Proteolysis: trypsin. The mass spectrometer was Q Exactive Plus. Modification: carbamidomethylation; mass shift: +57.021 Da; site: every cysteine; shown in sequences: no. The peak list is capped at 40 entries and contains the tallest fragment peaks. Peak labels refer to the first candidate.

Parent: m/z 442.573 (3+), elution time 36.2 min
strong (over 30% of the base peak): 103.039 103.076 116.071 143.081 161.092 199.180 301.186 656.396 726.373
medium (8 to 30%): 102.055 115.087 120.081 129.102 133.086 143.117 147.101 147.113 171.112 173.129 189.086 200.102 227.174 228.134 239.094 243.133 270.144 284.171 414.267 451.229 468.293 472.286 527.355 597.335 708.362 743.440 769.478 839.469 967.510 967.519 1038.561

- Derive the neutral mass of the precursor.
  Neutral mass: 1324.697 Da; formula: (m/z − 1.00728) × 3.

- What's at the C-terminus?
  K (lysine).

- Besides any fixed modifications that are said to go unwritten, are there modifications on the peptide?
  No.

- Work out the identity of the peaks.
  m/z 102.055: imm E
m/z 129.102: y1-18
m/z 147.113: y1
m/z 161.092: a2
m/z 189.086: b2
m/z 200.102: internal AGA
m/z 228.134: internal VAG
m/z 270.144: b3-18
m/z 284.171: y2
m/z 451.229: internal EALH
m/z 468.293: y4
m/z 597.335: y5
m/z 708.362: y6-18
m/z 726.373: y6
m/z 967.519: y9
m/z 1038.561: y10

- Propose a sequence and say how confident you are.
  STVAGALEEALHK 0.99

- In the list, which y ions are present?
  y1, y2, y4, y5, y6, y9 and y10.

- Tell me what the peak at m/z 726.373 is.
  m/z 726.373 corresponds to y6, i.e. the last 6 residues (EEALHK), charge 1+.

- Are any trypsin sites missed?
  No missed sites.

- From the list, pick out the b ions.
  b2.